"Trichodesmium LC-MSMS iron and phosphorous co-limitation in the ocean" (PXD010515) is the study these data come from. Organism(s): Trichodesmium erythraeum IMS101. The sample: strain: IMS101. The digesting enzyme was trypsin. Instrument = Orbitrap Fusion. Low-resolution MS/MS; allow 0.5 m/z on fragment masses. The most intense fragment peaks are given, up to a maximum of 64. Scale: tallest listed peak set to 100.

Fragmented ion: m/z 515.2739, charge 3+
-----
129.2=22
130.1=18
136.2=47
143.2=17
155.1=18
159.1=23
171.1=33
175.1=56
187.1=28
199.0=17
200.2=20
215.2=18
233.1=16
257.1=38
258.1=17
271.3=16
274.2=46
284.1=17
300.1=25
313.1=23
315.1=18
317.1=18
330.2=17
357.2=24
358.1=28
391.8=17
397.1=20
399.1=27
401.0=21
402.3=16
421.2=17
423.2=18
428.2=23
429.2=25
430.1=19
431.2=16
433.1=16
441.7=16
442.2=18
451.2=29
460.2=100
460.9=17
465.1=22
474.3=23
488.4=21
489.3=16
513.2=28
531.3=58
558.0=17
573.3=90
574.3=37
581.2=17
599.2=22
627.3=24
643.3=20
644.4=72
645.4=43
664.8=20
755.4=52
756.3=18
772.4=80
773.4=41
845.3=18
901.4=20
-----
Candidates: {"ITDSNIQQALGEVR": "confident, 99%"}
Molecular formula: C64H110N20O24 | Theoretical neutral mass: 1542.8002 Da | Error: -0.2 ppm | Matched intensity: 38% | Cleavages seen: 8 of 13 | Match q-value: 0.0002 | Source protein: Signal recognition particle protein (ffh, Q111T7) | Precursor neutral mass: 1542.800 Da | Residues whose order the peaks leave open: I1-T2, S4-N5, I6-Q8, G11-E12
What each peak is: 175.1 is y1, 187.1 is a2, 215.2 is b2, 274.2 is y2, 330.2 is b3, 441.7 is b8-H2O++ or y8-H2O++, 451.2 is y8++ or b8++, 460.2 is y4, 513.2 is b5-H2O, 531.3 is b5, 573.3 is y5, 574.3 is y5 isotope, 644.4 is y6, 772.4 is y7 or b7